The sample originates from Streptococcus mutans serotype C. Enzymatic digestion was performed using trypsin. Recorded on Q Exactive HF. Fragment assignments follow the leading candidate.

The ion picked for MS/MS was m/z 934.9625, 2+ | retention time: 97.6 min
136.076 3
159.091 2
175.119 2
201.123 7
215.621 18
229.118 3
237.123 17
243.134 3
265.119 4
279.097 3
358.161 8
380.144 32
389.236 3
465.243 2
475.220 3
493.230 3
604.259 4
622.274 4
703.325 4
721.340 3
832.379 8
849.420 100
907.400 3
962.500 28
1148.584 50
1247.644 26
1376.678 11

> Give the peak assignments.
* 175.119 = y1
* 849.420 = y7
* 962.500 = y8
* 1148.584 = y9
* 1247.644 = y10
* 1376.678 = y11
* 265.119 = b2
* 380.144 = b3
* 493.230 = b4
* 622.274 = b5
* 721.340 = b6
* 832.379 = y7-NH3
* 475.220 = b4-H2O
* 604.259 = b5-H2O
* 703.325 = b6-H2O
* 237.123 = a2
* 201.123 = internal-DL-CO
* 229.118 = internal-DL
* 243.134 = internal-LE
* 279.097 = internal-YD
* 358.161 = internal-DLE
* 136.076 = imm(Y)
* 159.091 = imm(W)

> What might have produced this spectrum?
- TYDLEVWIPAQNTYR: 99%

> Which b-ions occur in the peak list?
b2, b3, b4, b5 and b6.